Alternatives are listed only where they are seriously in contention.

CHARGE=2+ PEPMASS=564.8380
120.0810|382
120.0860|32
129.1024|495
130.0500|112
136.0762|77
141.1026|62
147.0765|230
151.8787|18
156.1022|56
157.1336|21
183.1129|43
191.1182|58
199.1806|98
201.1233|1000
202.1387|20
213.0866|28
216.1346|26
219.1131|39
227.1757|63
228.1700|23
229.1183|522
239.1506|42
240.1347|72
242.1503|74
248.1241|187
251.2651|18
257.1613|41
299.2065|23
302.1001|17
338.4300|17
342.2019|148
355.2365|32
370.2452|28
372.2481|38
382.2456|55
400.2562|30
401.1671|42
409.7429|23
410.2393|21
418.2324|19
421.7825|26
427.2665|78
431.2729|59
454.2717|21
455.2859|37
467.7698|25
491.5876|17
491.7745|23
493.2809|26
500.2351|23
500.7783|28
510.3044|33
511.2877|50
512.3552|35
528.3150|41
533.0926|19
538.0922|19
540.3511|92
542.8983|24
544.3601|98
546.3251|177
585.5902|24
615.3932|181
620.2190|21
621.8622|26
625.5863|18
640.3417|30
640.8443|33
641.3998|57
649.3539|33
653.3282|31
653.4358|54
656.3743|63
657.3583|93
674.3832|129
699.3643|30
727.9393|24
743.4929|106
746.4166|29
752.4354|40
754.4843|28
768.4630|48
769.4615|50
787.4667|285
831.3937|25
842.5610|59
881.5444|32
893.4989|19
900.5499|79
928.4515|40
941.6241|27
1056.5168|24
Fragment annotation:
m/z 147.0765: y1+
m/z 248.1241: y2+
m/z 418.2324: y4+
m/z 546.3251: y5+
m/z 674.3832: y6+
m/z 787.4667: y7+
m/z 900.5499: y8+
m/z 229.1183: b2+
m/z 342.2019: b3+
m/z 455.2859: b4+
m/z 768.4630: b7+
m/z 881.5444: b8+
m/z 130.0500: y1-NH3+
m/z 528.3150: y5-H2O+
m/z 656.3743: y6-H2O+
m/z 657.3583: y6-NH3+
m/z 769.4615: y7-H2O+
m/z 201.1233: a2+
m/z 199.1806: LI-CO internal
m/z 227.1757: LI internal
m/z 242.1503: LQ internal
m/z 257.1613: QK internal
m/z 299.2065: KGI internal
m/z 355.2365: ILQ internal
m/z 370.2452: LQK internal
m/z 400.2562: KGIT internal
m/z 427.2665: LQKG internal
Candidate peptides: {"DLILQKGITQ": "99%"}
Modified residues: none
Calculated monoisotopic mass: 1127.6550 Da
Intensity explained: 53%
Bonds covered: 8 of 9
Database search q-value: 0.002
Precursor neutral mass: 1127.661 Da
Order taken from the database: D1-L2

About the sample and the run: Proteins were subjected to digestion with Asp-N. MS2 spectra: HCD, acquired on Orbitrap Exploris 480.